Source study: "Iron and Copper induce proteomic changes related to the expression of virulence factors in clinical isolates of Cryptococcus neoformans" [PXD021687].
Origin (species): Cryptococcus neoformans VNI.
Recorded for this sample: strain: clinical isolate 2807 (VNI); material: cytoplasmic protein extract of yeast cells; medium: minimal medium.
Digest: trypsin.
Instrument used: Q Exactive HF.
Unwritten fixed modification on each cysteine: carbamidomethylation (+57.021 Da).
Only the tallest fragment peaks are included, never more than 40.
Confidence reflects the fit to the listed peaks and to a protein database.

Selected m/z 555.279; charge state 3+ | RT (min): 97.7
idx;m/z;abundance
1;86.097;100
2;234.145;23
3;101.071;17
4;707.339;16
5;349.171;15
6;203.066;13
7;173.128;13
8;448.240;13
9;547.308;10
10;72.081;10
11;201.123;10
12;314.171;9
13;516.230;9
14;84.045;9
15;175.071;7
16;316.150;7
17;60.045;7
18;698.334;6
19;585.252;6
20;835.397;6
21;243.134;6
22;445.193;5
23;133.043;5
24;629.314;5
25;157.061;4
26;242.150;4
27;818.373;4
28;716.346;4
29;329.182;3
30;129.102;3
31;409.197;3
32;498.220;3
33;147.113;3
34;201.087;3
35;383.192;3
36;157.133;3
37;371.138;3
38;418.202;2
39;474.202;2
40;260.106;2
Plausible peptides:
#1 SDLEALSIQCVVDSK: 99%
Modifications: only the fixed ones; Molecular formula: C69H118N18O27S; Monoisotopic mass: 1662.8135 Da; Bond coverage: 13 of 14; Source protein: Glucose-methanol-choline oxidoreductase (CNAG_05258, J9VS38); Location: 291-305; Taxon: Cryptococcus neoformans; Neutral mass: 1662.815 Da; Residues whose order the peaks leave open: S1-D2
Assigned peaks:
- 147.11: y(1)+
- 234.15: y(2)+
- 349.17: y(3)+
- 448.24: y(4)+
- 547.31: y(5)+
- 707.34: y(6)+
- 835.40: y(7)+
- 418.20: y(7)++
- 203.07: b(2)+
- 316.15: b(3)+
- 445.19: b(4)+
- 516.23: b(5)+
- 629.31: b(6)+
- 716.35: b(7)+
- 129.10: y(1)-H2O+
- 818.37: y(7)-NH3+
- 409.20: y(7)-H2O++
- 498.22: b(5)-H2O+
- 698.33: b(7)-H2O+
- 60.05: a(1)+
- 175.07: a(2)+
- 173.13: internal-LS-CO
- 201.09: internal-EA
- 201.12: internal-LS
- 242.15: internal-IQ
- 243.13: internal-LE
- 260.11: internal-CV
- 314.17: internal-LEA
- 329.18: internal-SIQ
- 474.20: internal-CVVD
- 72.08: imm. V
- 84.05: imm. E-H2O
- 86.10: imm. L/I
- 101.07: imm. Q
- 133.04: imm. C(cam)